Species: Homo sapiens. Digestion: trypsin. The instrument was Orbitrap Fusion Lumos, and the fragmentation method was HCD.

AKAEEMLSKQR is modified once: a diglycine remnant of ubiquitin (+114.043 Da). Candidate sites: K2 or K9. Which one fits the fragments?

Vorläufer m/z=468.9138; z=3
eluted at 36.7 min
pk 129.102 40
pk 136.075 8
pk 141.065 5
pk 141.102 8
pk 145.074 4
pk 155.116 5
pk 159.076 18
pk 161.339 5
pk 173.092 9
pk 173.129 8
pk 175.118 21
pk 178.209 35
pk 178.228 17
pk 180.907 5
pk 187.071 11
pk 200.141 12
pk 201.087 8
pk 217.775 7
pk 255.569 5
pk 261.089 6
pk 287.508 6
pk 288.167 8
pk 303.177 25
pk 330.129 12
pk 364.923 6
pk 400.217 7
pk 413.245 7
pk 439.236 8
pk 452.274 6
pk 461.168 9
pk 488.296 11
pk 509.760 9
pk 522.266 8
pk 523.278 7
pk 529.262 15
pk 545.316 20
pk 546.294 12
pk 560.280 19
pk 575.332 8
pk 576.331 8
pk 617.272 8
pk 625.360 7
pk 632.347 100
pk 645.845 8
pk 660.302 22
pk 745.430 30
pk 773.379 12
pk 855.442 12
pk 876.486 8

Ion(s) y4 at 632.347, b6 at 660.302 and y5 at 745.430: match for K9, no match for K2. Result: site K9, AKAEEMLSK[GG]QR.

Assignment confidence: almost certain
Peak assignments:
* 173.092 = internal-AE-CO
* 175.118 = y1
* 200.141 = b2
* 201.087 = internal-AE
* 261.089 = internal-EM
* 303.177 = y2
* 330.129 = internal-AEE
* 400.217 = b4
* 461.168 = internal-AEEM
* 529.262 = b5
* 545.316 = y3
* 632.347 = y4
* 660.302 = b6
* 745.430 = y5
* 773.379 = b7